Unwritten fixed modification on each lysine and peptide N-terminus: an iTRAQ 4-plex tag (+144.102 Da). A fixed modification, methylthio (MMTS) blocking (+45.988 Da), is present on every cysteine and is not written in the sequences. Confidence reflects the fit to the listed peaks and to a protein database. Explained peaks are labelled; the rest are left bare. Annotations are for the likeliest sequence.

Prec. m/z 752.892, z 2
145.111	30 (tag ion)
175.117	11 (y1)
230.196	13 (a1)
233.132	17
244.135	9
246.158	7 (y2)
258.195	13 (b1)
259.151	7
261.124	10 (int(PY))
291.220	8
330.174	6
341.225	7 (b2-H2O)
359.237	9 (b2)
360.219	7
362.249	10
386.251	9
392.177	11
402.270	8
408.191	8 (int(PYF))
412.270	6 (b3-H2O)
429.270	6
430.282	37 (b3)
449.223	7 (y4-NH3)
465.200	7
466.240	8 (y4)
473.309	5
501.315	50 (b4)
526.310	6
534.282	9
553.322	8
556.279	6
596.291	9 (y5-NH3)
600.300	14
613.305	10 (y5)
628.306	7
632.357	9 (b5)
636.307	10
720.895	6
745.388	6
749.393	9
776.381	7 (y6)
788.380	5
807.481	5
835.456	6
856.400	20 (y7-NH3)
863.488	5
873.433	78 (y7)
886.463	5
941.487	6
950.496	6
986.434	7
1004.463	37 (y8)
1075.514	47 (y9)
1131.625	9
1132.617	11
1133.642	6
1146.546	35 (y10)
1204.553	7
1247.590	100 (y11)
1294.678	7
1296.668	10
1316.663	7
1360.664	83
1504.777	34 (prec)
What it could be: {"ITAAMPYFGYAR": "confident"}
Modifications: only the fixed ones | Calculated monoisotopic mass: 1503.7666 Da | Matched intensity: 62% | Protein's organism: Acidithiobacillus ferrooxidans | Observed mass: 1503.769 Da

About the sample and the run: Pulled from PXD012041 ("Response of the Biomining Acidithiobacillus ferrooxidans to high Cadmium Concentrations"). Organism(s): Acidithiobacillus ferrooxidans ATCC 53993. The sample: strain: ATCC 53993; material: cells; itraq mix: control (114), adapted to 100 mM CdSO4 (115), 60 min shock in 75 mM CdSO4 (116). Digestion was done with trypsin. Instrument of acquisition: TripleTOF 5600.